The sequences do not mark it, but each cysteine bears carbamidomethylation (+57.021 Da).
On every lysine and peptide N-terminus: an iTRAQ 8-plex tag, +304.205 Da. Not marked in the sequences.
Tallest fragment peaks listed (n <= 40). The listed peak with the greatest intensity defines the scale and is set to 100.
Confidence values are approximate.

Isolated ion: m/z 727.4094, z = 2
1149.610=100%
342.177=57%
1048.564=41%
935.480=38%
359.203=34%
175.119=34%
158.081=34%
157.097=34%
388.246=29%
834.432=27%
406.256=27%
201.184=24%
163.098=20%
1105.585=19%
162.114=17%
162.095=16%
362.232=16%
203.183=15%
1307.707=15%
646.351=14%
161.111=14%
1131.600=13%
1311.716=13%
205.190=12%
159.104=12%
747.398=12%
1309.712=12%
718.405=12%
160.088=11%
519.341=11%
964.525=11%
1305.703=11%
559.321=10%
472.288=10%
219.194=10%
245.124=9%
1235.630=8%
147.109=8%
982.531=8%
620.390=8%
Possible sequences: {"TLTSTSSLPSR": "99%"}
Modified residues: only the fixed ones | Molecular formula: C54[13C]7H108N17[15N]O22 | Calculated mass: 1452.8091 Da | Bond coverage: 9 of 10 | Organism: Phaeodactylum tricornutum | Observed mass: 1452.804 Da | Residues whose order the peaks leave open: P9-S10
Assignments:
ion	m/z
y1	175.119
y3	359.203
y4	472.288
y5	559.321
y6	646.351
y7	747.398
y8	834.432
y9	935.480
y10	1048.564
b1	406.256
b2	519.341
b3	620.390
b7	982.531
y2-NH3	245.124
y3-NH3	342.177
b7-H2O	964.525
prec-H2O 2+	718.405

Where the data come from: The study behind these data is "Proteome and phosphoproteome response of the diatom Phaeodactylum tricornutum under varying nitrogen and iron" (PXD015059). Species sampled: Phaeodactylum tricornutum. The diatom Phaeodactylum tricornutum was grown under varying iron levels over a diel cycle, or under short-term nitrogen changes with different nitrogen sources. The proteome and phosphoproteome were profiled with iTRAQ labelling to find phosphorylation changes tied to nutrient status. Proteins were digested with trypsin. Source instrument: LTQ Orbitrap Velos.